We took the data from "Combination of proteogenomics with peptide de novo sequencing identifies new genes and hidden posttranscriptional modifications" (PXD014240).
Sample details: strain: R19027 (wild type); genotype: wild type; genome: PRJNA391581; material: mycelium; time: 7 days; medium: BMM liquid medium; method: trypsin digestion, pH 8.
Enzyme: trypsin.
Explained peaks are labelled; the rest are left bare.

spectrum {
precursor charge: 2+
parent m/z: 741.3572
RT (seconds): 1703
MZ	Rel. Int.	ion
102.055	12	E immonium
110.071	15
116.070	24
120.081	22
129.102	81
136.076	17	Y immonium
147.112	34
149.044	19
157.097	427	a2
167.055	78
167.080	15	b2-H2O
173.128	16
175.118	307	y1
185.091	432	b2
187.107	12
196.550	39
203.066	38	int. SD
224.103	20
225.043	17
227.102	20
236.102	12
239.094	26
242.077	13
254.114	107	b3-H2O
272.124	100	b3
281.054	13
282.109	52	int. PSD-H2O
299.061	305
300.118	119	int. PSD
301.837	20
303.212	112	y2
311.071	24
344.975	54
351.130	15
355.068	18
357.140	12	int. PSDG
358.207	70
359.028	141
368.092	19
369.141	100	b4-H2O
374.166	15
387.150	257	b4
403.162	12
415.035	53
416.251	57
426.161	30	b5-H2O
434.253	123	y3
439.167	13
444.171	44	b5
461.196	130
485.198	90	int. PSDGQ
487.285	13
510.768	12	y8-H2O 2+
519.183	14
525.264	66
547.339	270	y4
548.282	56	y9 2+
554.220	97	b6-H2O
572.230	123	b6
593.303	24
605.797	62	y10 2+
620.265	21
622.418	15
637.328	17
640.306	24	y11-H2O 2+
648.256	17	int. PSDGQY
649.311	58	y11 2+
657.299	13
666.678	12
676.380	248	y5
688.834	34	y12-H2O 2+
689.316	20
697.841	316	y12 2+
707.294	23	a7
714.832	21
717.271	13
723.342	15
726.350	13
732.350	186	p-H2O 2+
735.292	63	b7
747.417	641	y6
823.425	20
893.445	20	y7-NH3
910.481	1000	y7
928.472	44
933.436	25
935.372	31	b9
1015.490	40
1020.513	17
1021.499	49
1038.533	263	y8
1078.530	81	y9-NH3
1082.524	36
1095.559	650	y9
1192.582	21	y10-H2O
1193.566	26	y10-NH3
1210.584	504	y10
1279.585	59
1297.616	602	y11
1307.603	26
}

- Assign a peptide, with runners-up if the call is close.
  SPSDGQYAELMKR, very high, 99%

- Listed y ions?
  y1, y2, y3, y4, y5, y6, y7, y8, y9, y10, y11 and y12.

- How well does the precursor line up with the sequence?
  Expected m/z 741.3563; deviation +1.2 ppm.

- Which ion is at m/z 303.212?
  At m/z 303.212 the ion is y2, which denotes the last 2 residues (KR), charge 1+.

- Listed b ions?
  b2, b3, b4, b5, b6, b7 and b9.